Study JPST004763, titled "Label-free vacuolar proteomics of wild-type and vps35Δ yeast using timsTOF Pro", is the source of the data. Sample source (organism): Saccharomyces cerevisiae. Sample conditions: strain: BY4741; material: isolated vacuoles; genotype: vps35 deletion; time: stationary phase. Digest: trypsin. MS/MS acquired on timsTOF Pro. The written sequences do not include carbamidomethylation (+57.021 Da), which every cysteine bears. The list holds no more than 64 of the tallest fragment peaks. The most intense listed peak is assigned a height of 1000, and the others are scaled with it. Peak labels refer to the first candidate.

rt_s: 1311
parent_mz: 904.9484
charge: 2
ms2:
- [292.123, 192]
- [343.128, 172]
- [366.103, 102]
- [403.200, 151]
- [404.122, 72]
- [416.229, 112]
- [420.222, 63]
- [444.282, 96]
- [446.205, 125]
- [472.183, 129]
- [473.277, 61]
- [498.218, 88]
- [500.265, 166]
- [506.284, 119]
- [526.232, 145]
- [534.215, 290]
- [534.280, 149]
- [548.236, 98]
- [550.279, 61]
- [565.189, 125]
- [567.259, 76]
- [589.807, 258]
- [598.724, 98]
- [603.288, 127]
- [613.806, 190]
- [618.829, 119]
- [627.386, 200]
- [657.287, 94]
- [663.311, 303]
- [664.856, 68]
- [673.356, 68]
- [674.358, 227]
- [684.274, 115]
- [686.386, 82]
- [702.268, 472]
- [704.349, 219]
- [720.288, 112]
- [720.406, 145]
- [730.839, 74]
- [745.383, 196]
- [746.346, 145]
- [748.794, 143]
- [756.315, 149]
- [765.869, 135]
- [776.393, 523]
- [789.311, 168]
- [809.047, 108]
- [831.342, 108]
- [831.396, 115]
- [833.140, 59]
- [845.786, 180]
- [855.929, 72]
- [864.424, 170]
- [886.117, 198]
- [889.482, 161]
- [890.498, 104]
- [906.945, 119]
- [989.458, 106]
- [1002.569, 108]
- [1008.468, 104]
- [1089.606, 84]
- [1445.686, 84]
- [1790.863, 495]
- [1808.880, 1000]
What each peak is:
mz,ion
420.222,y3 +CLK
663.311,y5 +NE
776.393,y6 +L
889.482,y7 +I
1002.569,y8 +L
1089.606,y9 +S
534.215,b6
720.288,b7 +W
403.200,y3-NH3
789.311,b8-H2O
1808.880,p
Peptide candidates: {"SSSGNTWSLILNECLK": "very likely, 90%"}
Calculated monoisotopic mass: 1807.8774 Da; Precursor error: +2.7 ppm; Explained intensity: 29%; Backbone bonds with an ion: 7 of 15; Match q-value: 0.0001; Protein match: Nucleoporin NDC1 (NDC1, P32500); Stretches of unproven order: S1-T6, N12-E13, C14-K16